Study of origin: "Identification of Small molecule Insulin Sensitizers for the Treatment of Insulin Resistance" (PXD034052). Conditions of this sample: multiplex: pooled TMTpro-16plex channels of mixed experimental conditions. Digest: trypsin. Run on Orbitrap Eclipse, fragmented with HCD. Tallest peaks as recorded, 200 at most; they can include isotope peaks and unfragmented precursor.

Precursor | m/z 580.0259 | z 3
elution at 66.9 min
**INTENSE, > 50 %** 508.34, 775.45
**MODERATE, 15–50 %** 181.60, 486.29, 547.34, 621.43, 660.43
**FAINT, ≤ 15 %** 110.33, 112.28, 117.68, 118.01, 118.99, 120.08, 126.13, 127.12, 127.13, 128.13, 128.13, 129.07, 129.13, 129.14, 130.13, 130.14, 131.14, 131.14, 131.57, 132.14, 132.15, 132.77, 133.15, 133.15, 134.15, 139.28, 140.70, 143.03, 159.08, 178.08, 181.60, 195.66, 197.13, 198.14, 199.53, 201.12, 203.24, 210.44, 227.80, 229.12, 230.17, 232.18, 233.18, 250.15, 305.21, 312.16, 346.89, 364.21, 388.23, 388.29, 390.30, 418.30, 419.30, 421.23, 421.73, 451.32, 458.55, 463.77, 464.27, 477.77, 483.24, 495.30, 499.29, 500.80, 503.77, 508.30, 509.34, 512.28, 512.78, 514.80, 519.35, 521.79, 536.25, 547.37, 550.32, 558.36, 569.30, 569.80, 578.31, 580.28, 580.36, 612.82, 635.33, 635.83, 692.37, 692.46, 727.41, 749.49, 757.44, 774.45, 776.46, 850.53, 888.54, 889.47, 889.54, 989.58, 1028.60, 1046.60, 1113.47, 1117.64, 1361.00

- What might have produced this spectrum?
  {"[+304.2071]-LEIDLTGALGK[+304.2071]": "almost certain"}

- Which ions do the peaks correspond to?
  126.13 = tag reporter; 127.12 = tag reporter; 127.13 = tag reporter; 128.13 = tag reporter; 128.13 = tag reporter; 129.07 = internal GA; 129.13 = tag reporter; 129.14 = tag reporter; 130.13 = tag reporter; 130.14 = tag reporter; 131.14 = tag reporter; 131.14 = tag reporter; 132.14 = tag reporter; 132.15 = tag reporter; 133.15 = tag reporter; 133.15 = tag reporter; 134.15 = tag reporter; 159.08 = internal TG; 201.12 = internal ID-CO; 229.12 = internal ID; 305.21 = cleaved tag; 390.30 = a1; 418.30 = b1; 419.30 = b1 M+1; 451.32 = y1; 508.34 = y2; 509.34 = y2 M+1; 519.35 = a2; 547.34 = b2; 621.43 = y3; 660.43 = b3; 692.46 = y4; 749.49 = y5; 757.44 = b4-H2O; 775.45 = b4; 776.46 = b4 M+1; 850.53 = y6; 888.54 = b5; 889.54 = b5 M+1; 989.58 = b6; 1028.60 = b7-H2O; 1046.60 = b7; 1117.64 = b8

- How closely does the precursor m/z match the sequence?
  +1.5 ppm, based on a calculated m/z of 580.0251.

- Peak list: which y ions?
  y1, y2, y3, y4, y5 and y6.